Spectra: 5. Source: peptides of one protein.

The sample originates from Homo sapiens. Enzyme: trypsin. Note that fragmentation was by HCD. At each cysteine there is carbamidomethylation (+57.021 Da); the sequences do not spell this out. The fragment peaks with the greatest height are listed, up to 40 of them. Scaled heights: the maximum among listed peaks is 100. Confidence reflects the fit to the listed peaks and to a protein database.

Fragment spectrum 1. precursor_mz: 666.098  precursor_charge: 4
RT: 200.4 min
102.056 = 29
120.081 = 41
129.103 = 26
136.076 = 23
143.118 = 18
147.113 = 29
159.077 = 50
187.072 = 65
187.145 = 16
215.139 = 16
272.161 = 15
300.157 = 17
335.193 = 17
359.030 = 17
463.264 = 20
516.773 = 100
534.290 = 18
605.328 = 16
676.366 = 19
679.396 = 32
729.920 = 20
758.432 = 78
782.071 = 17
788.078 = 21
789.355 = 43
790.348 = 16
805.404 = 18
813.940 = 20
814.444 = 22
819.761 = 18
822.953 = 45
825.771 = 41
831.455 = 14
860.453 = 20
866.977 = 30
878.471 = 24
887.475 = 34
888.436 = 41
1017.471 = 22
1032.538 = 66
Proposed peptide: DALDRSMVEEGTGLRLLEAAAQSTK (confidence 0.99)
Labelled peaks: y1+ +K (147.113); y3+ +ST (335.193); y5+ +AQ (534.290); y6+ +A (605.328); y7+ +A (676.366); y8+ +E (805.404); y13++ (679.396); y14++ +T (729.920); y15++ +G (758.432); y16++ +E (822.953); y17++ +E (887.475); y22+++ (788.078); y23+++ +L (825.771); b2+ +DA (187.072); b3+ +L (300.157); b7+ (789.355); b8+ +V (888.436); b9+ +E (1017.471); y1-H2O+ (129.103); y16-H2O++ (813.940); y16-NH3++ (814.444); y17-H2O++ (878.471); a2+ (159.077); a3+ (272.161); immonium E (102.056)

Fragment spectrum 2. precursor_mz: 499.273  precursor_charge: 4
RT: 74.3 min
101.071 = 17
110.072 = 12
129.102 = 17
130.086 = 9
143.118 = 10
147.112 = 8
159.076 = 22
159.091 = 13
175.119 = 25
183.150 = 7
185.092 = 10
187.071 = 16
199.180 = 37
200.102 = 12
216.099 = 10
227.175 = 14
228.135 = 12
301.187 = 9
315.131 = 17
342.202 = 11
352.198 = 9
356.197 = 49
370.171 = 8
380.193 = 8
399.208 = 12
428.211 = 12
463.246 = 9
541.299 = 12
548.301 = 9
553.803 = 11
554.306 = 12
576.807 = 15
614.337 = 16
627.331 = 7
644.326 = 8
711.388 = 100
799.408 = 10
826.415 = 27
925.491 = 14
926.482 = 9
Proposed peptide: LLDAQLSTGGIVDPSKSHR (confidence 0.99)
Labelled peaks: y1+ +R (175.119); y3+ +SH (399.208); y5+ +SK (614.337); y6+ +P (711.388); y6++ (356.197); y7+ +D (826.415); y8+ +V (925.491); y8++ (463.246); y10++ +GI (548.301); y11++ +G (576.807); y12++ +T (627.331); b2+ +LL (227.175); b3+ +D (342.202); b5+ +AQ (541.299); a2+ (199.180); int TG (159.076); int PS (185.092); int DA (187.071); int AQ (200.102); int TGG (216.099); int GGI (228.135); int DAQ (315.131); int LDAQ (428.211); immonium Q (101.071); immonium H (110.072)

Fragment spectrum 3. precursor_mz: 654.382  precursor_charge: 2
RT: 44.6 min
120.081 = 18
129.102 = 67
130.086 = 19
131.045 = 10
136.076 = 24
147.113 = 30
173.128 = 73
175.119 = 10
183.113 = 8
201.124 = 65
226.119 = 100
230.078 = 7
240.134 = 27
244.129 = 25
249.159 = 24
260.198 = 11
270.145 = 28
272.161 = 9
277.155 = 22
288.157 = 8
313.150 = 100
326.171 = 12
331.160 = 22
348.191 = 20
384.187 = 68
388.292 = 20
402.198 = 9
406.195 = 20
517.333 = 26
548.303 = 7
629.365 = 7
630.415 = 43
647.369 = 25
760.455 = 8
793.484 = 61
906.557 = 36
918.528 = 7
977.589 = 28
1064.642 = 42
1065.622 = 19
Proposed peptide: (carb)-SLSAIYLEKLK (confidence 0.99)
Labelled peaks: y1+ +K (147.113); y2+ +L (260.198); y3+ +K (388.292); y4+ +E (517.333); y5+ +L (630.415); y6+ +Y (793.484); y7+ +I (906.557); y8+ +A (977.589); y9+ +S (1064.642); b1+ +(carb)-S (131.045); b2+ +L (244.129); b3+ +S (331.160); b4+ +A (402.198); y1-H2O+ (129.102); y1-NH3+ (130.086); b2-H2O+ (226.119); b3-H2O+ (313.150); b4-H2O+ (384.187); int LS-CO (173.128); int LS-H2O (183.113); int LS (201.124); int IY-CO (249.159); int LSA (272.161); int IY (277.155); int AIY (348.191); int YLE (406.195); immonium Y (136.076)

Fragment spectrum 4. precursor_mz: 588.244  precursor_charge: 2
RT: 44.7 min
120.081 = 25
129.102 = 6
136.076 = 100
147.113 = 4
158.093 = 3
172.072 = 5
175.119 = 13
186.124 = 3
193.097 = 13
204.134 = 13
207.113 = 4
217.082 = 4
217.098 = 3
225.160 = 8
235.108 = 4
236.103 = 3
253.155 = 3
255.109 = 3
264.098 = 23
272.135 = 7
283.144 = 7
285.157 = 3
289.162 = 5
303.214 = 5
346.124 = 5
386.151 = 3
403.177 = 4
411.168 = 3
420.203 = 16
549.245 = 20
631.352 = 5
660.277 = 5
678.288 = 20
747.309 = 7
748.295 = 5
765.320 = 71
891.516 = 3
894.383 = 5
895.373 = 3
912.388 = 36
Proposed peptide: (carb)-GYFSEEMNR (confidence 0.99)
Labelled peaks: y1+ +R (175.119); y2+ +N (289.162); y3+ +M (420.203); y4+ +E (549.245); y5+ +E (678.288); y6+ +S (765.320); y7+ +F (912.388); b2+ +(carb)-GY (264.098); b3+ +F (411.168); y1-NH3+ (158.093); y2-NH3+ (272.135); y3-NH3+ (403.177); y5-H2O+ (660.277); y6-H2O+ (747.309); y6-NH3+ (748.295); y7-H2O+ (894.383); a2+ (236.103); int FS-CO (207.113); int SE (217.082); int FS-H2O (217.098); int FS (235.108); int SEE (346.124); immonium F (120.081); immonium Y (136.076)

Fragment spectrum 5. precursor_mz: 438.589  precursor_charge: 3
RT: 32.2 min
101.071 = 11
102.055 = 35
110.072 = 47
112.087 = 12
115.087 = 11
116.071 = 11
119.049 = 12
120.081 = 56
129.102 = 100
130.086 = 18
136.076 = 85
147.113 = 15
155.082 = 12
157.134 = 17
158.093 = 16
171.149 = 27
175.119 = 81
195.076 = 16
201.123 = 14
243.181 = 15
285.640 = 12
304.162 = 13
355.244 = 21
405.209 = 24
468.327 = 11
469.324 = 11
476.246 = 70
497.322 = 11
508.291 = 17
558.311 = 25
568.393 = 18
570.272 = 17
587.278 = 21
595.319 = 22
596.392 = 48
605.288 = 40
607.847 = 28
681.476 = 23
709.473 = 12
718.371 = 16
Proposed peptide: VVRLQLEATER (confidence 0.99)
Labelled peaks: y1+ +R (175.119); y2+ +E (304.162); y3+ +T (405.209); y4+ +A (476.246); y5+ +E (605.288); y6+ +L (718.371); y9++ +RLQ (558.311); y10++ +V (607.847); b3+ +VVR (355.244); b4+ +L (468.327); b5+ +Q (596.392); b6+ +L (709.473); y1-NH3+ (158.093); y5-H2O+ (587.278); a2+ (171.149); a5+ (568.393); a6+ (681.476); int VRLQ (497.322); immonium Q (101.071); immonium E (102.055); immonium R-NH3 (112.087)

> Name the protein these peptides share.
Plectin (PLEC, Q15149).